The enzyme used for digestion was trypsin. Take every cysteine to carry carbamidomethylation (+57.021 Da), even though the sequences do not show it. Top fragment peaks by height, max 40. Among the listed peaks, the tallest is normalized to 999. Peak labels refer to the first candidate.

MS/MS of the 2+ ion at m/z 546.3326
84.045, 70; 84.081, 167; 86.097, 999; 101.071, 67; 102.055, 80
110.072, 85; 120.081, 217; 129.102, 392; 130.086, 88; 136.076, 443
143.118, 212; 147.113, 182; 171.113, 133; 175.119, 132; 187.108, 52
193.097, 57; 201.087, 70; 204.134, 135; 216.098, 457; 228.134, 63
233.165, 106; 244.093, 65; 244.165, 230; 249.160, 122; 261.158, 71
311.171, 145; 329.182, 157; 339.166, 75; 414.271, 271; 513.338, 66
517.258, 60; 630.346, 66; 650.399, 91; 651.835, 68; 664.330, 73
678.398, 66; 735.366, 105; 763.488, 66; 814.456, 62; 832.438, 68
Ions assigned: 147.11: y1; 204.13: y2; 414.27: y4; 513.34: y5; 650.40: y6; 763.49: y7; 216.10: b2; 329.18: b3; 678.40: b6; 129.10: y1-H2O; 130.09: y1-NH3; 187.11: y2-NH3; 311.17: b3-H2O; 143.12: internal-IG-CO; 171.11: internal-IG; 228.13: internal-NI; 84.08: imm K-NH3; 86.10: imm L/I; 110.07: imm H
Top hit: TNIIHVPIGK (0.99)
Chemical formula: C50H86N14O13
Matched intensity: 62%
Bond coverage: 7 of 9
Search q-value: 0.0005